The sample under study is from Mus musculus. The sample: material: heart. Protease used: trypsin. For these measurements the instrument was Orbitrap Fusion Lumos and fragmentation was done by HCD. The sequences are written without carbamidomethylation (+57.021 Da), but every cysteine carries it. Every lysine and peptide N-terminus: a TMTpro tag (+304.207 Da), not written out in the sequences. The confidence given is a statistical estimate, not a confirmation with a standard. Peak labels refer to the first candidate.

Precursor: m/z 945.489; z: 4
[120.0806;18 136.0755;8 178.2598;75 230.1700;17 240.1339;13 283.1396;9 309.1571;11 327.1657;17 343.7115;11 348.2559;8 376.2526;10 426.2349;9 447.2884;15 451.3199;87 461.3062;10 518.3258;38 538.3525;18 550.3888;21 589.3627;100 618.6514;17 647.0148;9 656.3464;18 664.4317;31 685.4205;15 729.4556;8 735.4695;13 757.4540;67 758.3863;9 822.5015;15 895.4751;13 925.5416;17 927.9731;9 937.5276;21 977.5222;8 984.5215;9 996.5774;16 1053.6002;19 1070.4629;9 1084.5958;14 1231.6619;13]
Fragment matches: 451.3199 = y(1) +K; 550.3888 = y(2) +V; 664.4317 = y(3) +N; 735.4695 = y(4) +A; 822.5015 = y(5) +S; 937.5276 = y(6) +D; 1084.5958 = y(7) +F; 1231.6619 = y(8) +F; 376.2526 = b(1) +A; 447.2884 = b(2) +A; 518.3258 = b(3) +A; 589.3627 = b(4) +A; 757.4540 = b(6) +PA; 925.5416 = b(8) +PA; 996.5774 = b(9) +A; 1053.6002 = b(10) +G; 348.2559 = a(1); 729.4556 = a(6); 240.1339 = internal AAP; 309.1571 = internal PTQ-H2O; 327.1657 = internal PTQ; 426.2349 = internal PTQV; 120.0806 = imm F
Proposed peptide: AAAAPAPAAGP(ox)GQMSFTFASPTQVFFDSANVK
Confidence: weak
Alternatives: AAAAPAPAAGPGQM(ox)SFTFASPTQVFFDSANVK [very weak]
Species: Mus musculus
Neutral mass: 3777.927 Da